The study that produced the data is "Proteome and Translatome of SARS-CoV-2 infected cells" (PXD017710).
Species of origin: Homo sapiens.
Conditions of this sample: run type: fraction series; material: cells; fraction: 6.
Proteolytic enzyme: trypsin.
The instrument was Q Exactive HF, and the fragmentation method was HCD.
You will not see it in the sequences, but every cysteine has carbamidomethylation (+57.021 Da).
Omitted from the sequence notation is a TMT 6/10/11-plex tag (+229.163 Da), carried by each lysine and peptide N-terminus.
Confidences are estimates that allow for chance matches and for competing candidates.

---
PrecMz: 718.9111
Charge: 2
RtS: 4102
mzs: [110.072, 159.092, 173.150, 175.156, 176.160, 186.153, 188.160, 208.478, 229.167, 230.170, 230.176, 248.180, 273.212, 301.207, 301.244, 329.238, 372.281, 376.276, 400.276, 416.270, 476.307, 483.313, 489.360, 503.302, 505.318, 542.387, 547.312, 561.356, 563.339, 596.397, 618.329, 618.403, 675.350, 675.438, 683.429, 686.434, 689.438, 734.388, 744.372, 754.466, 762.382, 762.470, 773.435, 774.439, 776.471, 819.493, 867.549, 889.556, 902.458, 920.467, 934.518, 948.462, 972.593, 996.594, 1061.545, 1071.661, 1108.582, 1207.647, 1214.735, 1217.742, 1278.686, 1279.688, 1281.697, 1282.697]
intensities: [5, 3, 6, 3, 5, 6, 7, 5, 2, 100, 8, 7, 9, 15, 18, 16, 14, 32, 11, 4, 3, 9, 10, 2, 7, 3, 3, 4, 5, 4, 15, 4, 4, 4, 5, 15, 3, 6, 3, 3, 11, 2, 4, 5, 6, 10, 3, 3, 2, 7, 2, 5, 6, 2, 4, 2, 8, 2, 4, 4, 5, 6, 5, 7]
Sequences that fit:
1. VSSDGSWLK (0.99)
Mods: only the fixed ones; Precursor mass error: -0.0 ppm; Cleavages seen: 8 of 8; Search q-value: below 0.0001; Source protein: Ras GTPase-activating-like protein IQGAP2 (IQGAP2, Q13576); Protein positions: 594-602
Identified fragments:
* 376.276 = y1
* 489.360 = y2
* 675.438 = y3
* 762.470 = y4
* 819.493 = y5
* 934.518 = y6
* 1108.582 = y8
* 329.238 = b1
* 416.270 = b2
* 503.302 = b3
* 618.329 = b4
* 675.350 = b5
* 762.382 = b6
* 948.462 = b7
* 1061.545 = b8
* 744.372 = b6-H2O
* 301.244 = a1
* 734.388 = a6
* 920.467 = a7
* 159.092 = immonium W
* 230.170 = intact tag